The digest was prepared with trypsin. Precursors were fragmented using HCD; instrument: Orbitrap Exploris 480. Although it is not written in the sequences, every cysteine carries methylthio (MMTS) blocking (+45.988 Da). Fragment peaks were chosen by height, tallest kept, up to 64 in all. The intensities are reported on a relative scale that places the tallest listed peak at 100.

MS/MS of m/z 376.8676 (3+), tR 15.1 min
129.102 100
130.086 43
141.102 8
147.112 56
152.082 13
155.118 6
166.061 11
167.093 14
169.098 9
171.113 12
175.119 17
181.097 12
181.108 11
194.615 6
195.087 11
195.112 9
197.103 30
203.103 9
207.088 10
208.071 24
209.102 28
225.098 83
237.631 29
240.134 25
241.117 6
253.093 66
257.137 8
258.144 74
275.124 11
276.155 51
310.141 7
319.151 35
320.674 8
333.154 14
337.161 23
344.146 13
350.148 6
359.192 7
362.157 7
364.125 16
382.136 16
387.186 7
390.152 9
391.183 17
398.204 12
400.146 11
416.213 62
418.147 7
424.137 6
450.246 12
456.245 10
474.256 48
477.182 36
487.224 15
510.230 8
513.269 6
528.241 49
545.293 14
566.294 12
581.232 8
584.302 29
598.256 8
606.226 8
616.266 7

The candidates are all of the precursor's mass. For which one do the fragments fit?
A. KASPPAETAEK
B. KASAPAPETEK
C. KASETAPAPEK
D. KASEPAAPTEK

(D)
Matched b and y ions per candidate: 2 for A, 2 for B, 3 for C and 9 for D.

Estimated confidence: confident
Ions assigned:
- 129.102: y1-H2O
- 130.086: y1-NH3
- 147.112: y1
- 237.631: y4 2+
- 240.134: int. PAA
- 257.137: b5 2+
- 258.144: y2-H2O
- 276.155: y2
- 359.192: y3-H2O
- 398.204: b4-H2O
- 416.213: b4
- 456.245: y4-H2O
- 474.256: y4
- 513.269: b5
- 545.293: y5
- 566.294: b6-H2O
- 584.302: b6